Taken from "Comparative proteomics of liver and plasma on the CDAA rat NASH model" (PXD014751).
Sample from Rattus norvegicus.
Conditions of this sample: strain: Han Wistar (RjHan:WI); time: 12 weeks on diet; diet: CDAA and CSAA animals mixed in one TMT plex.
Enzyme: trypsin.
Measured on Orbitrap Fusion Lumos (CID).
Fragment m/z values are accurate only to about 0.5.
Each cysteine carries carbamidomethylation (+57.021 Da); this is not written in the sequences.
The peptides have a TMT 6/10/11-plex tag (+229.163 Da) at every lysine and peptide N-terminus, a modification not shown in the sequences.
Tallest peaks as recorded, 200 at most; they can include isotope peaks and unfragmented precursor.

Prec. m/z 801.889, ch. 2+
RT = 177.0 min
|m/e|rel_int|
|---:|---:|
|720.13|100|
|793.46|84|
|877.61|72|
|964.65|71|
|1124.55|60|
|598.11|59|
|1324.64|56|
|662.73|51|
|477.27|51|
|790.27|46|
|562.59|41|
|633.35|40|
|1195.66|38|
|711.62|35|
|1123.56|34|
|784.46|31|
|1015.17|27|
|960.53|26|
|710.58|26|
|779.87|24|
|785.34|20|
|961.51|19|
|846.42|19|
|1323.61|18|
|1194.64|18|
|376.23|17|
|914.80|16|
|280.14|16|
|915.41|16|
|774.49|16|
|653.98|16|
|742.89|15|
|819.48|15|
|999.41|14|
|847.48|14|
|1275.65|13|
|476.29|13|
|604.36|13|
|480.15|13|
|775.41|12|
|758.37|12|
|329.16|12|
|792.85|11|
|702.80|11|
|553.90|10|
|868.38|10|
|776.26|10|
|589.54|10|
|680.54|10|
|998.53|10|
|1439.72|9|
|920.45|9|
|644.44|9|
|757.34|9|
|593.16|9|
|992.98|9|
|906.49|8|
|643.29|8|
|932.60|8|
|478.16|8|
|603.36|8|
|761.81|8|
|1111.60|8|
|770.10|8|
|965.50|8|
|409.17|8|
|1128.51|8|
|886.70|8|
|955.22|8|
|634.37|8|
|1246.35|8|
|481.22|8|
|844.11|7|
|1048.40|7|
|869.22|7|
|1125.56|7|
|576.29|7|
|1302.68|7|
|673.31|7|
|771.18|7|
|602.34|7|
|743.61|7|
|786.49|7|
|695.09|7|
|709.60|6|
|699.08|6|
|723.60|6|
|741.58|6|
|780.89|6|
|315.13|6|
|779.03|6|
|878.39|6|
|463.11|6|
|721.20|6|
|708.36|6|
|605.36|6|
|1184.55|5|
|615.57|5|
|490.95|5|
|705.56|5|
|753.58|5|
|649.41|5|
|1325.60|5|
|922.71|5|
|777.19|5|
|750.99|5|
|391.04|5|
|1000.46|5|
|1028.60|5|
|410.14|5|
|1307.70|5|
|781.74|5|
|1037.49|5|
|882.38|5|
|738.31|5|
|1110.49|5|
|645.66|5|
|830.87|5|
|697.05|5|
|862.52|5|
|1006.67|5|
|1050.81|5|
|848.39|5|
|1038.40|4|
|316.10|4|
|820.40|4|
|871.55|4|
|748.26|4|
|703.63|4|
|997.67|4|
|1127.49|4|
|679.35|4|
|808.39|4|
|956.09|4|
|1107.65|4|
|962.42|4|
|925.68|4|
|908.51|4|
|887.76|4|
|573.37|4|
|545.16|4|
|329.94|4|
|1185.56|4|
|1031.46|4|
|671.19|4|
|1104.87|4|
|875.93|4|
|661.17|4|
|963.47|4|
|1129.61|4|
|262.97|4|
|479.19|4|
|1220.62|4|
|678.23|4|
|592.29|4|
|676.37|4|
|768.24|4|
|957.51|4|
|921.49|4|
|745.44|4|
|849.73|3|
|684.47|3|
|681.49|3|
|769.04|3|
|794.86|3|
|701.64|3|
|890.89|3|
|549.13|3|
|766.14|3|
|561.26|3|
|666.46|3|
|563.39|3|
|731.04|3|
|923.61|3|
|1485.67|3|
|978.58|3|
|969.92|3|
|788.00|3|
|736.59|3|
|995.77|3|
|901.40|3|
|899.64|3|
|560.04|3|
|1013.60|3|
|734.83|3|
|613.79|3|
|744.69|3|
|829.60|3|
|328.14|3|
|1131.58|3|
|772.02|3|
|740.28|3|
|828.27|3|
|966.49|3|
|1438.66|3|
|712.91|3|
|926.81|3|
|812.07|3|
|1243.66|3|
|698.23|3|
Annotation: 280.14 y2, 329.16 b1, 409.17 y3, 476.29 b2, 480.15 y4, 604.36 b3, 605.36 b3 M+1, 633.35 a4, 643.29 y5, 644.44 b4-NH3, 740.28 y6-NH3, 757.34 y6, 758.37 b5-NH3, 775.41 b5, 792.85 prec-H2O++, 846.42 b6, 960.53 b7, 961.51 b7 M+1, 999.41 y9, 1000.46 y9 M+1, 1123.56 b8, 1127.49 y10, 1194.64 b9, 1323.61 b10
Top candidate: VFQGNANYAENF
Assignment confidence: secure
Chemical formula: C70[13C]4H104N17[15N]O22
Calculated monoisotopic mass: 1601.7677 Da
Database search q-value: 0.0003
From protein: Phosphoglucomutase-1 (Pgm1, P38652)
Precursor neutral mass: 1601.763 Da
Cleavage: one end was not made by the enzyme
Stretches of unproven order: G4-N5, N11-F12